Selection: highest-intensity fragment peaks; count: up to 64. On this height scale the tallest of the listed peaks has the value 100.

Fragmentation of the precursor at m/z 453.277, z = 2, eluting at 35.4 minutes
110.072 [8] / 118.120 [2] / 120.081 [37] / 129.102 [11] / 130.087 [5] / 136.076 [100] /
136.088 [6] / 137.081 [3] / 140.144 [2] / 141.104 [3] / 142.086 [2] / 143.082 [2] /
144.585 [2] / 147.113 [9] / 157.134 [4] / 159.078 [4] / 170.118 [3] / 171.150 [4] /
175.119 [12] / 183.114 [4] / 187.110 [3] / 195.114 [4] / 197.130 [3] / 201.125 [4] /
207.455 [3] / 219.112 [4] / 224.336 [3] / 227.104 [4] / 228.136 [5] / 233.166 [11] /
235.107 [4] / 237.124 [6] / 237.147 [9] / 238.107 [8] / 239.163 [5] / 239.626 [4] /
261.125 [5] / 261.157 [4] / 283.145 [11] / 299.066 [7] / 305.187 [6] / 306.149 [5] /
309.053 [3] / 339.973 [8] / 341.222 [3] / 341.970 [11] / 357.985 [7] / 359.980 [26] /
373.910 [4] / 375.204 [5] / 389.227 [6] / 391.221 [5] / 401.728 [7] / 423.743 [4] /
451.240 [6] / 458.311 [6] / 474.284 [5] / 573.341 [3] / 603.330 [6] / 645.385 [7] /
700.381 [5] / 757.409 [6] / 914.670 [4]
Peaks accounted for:
- 147.113: y1
- 305.187: y3
- 645.385: y6
- 261.157: b2
- 375.204: b3
- 129.102: y1-18
- 130.087: y1-17
- 201.125: y4-17^2+
- 233.166: a2
- 120.081: Imm-F
Assignment: LFNLIASK [favoured]
Neutral mass: 904.539 Da

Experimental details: Organism(s): Drosophila melanogaster. Sample details: strain: Schneider 2 (S2) cells; material: cultured cells; medium: Sf-900II serum-free medium. Proteolysis was carried out with trypsin.